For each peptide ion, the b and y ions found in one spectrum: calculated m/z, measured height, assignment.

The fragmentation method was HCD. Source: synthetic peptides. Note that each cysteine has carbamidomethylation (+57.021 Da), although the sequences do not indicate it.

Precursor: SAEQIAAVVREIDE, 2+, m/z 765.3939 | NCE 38
148.0604 6 y1
159.0764 36 b2
263.0874 10 y2
288.1190 32 b3
416.1776 26 b4
501.2667 4 y9(2+)
529.2617 7 b5
600.2988 3 b6
661.3151 18 y5
671.3359 2 b7
760.3835 25 y6
859.4520 23 y7
930.4891 45 y8
1001.5262 100 y9
1025.5739 2 b10
1114.6102 31 y10
1154.6165 5 b11
1242.6688 7 y11
1371.7114 2 y12

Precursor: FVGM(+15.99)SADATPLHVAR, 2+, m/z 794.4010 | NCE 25
175.1190 8 y1
246.1561 16 y2
247.1441 7 b2
304.1656 12 b3
345.2245 11 y3
451.2010 16 b4
482.2834 12 y4
538.2330 3 b5
569.3042 3 y11(2+)
609.2701 6 b6
642.8219 20 y12(2+)
671.3326 100 y13(2+)
671.8267 21 b13(2+)
692.4202 73 y6
720.8668 11 y14(2+)
724.2971 14 b7
793.4679 33 y7
795.3342 8 b8
864.5050 37 y8
896.3818 14 b9
979.5320 48 y9
1050.5691 31 y10
1137.6011 46 y11
1243.5776 6 b12
1284.6365 3 y12
1341.6580 24 y13
1342.6460 13 b13
1413.6831 6 b14

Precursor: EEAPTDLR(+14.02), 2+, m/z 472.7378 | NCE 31
189.1346 8 y1
259.0925 22 b2
302.2187 71 y2
308.1767 100 y5(2+)
330.1296 2 b3
343.6952 4 y6(2+)
417.2456 15 y3
518.2933 33 y4
615.3461 78 y5
686.3832 29 y6
815.4258 2 y7